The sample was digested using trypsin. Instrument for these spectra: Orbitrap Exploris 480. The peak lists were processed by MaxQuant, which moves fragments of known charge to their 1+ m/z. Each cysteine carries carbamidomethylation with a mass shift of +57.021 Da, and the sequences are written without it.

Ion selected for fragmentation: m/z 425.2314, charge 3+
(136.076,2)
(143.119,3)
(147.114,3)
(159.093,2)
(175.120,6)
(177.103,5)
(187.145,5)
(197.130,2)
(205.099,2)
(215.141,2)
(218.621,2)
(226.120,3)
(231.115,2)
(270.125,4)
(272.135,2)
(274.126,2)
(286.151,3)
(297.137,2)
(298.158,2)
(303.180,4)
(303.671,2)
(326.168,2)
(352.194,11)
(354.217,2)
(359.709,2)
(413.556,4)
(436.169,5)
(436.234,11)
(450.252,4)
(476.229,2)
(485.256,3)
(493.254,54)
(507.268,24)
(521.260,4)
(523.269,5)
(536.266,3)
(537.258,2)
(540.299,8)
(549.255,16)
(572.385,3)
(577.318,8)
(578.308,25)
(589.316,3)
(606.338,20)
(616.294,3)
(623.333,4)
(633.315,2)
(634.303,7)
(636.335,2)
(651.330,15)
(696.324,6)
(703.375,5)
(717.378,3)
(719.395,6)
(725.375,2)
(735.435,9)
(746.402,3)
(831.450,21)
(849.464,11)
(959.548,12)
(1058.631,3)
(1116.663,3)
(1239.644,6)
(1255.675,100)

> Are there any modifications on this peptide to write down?
No, nothing to report.

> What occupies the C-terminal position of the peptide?
Arginine, R.

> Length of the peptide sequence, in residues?
The peptide has 10 residues.

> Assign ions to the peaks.
175.120 [y1 +R]; 436.234 [y3 +FN]; 218.621 [y3(2+)]; 493.254 [y4 +G]; 606.338 [y5 +L]; 303.671 [y5(2+)]; 831.450 [y7 +PQ]; 959.548 [y8 +K]; 540.299 [b4]; 272.135 [y2-NH3]; 476.229 [y4-NH3]; 589.316 [y5-NH3]; 717.378 [y6-NH3]; 297.137 [b2-H2O]; 523.269 [b4-NH3]; 651.330 [b5-NH3]; 326.168 [b5-NH3(2+)]; 354.217 [internal KPQ]; 159.093 [immonium W]

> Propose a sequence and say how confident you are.
QWKPQLGFNR - 99%

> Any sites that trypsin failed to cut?
None present.

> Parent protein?
5'-3' exoribonuclease 2 (XRN2, Q9H0D6), residues 794 to 803.

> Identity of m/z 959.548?
m/z 959.548 corresponds to y8, i.e. the last 8 residues (KPQLGFNR), charge 1+.